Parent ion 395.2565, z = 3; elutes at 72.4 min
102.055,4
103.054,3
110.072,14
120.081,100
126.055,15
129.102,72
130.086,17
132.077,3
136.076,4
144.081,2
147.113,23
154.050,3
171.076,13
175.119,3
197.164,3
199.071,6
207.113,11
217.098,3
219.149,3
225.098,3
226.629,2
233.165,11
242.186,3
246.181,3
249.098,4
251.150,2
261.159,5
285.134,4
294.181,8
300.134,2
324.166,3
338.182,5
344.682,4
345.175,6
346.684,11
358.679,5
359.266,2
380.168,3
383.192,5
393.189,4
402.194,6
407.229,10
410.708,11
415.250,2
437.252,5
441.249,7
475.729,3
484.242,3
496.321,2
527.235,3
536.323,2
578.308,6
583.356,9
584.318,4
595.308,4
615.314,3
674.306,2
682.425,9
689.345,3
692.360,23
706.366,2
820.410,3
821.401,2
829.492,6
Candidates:
- LKLFVSHIVK	high
Molecular formula: C58H98N14O12
Monoisotopic mass: 1182.7489 Da
Matched intensity: 52%
Backbone bonds with an ion: 8 of 9
Protein match: Cytochrome P450 2J5 (Cyp2j5, O54749)
Measured neutral mass: 1182.748 Da
Peak annotations: 110.072 = imm. H | 120.081 = imm. F | 129.102 = y1-H2O | 130.086 = y1-NH3 | 147.113 = y1 | 242.186 = b2 | 246.181 = y2 | 324.166 = internal VSH | 338.182 = internal SHI | 359.266 = y3 | 415.250 = y7++ | 437.252 = internal VSHI | 496.321 = y4 | 583.356 = y5 | 682.425 = y6 | 829.492 = y7
Another precursor seems to contribute: ESFNQHFFK, 3+, precursor 395.19. Ions: 294.181 = y2 | 441.249 = y3 | 578.308 = y4 | 706.366 = y5 | 820.410 = y6

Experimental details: organism=Mus musculus. Recorded for this sample: genotype: wild type; material: kidney; extract: integral membrane fraction (carbonate-extracted); time: adult. Digestion protease: trypsin.